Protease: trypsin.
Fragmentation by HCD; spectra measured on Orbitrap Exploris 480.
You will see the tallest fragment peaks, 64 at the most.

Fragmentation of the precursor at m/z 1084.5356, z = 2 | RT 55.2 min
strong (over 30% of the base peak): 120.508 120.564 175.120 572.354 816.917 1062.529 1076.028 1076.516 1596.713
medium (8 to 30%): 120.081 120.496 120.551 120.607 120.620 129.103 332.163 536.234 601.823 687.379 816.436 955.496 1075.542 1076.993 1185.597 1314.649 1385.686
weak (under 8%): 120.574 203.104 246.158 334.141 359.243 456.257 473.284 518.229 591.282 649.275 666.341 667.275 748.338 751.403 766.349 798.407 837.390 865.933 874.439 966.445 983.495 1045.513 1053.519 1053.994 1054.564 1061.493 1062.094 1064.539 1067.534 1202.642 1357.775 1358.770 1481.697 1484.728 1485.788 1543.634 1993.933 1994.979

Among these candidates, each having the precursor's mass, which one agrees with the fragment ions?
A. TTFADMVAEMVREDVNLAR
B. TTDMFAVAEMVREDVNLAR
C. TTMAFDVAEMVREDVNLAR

(A)

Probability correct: 99%
Interpreted peaks: y1 (175.120), y2 (246.158), y3 (359.243), y4 (473.284), y5 (572.354), y6 (687.379), y7 (816.436), y10 (1202.642), y10++ (601.823), y11++ (666.341), y13++ (751.403), y14++ (816.917), y15++ (874.439), y17++ (983.495), b2 (203.104), b5 (536.234), b6 (667.275), b7 (766.349), b8 (837.390), b9 (966.445), b13 (1481.697), b14 (1596.713), b18 (1993.933), y4-NH3 (456.257), y7-H2O (798.407), y8-NH3 (955.496), y9-NH3 (1054.564), y10-NH3 (1185.597), y11-NH3 (1314.649), y12-NH3 (1385.686), y13-NH3 (1484.728), y15-NH3++ (865.933), b3-H2O (332.163), b5-H2O (518.229), b6-H2O (649.275), b7-H2O (748.338), precursor-H2O++ (1075.542), precursor-NH3++ (1076.028), int(FAD) (334.141), Imm-F (120.081)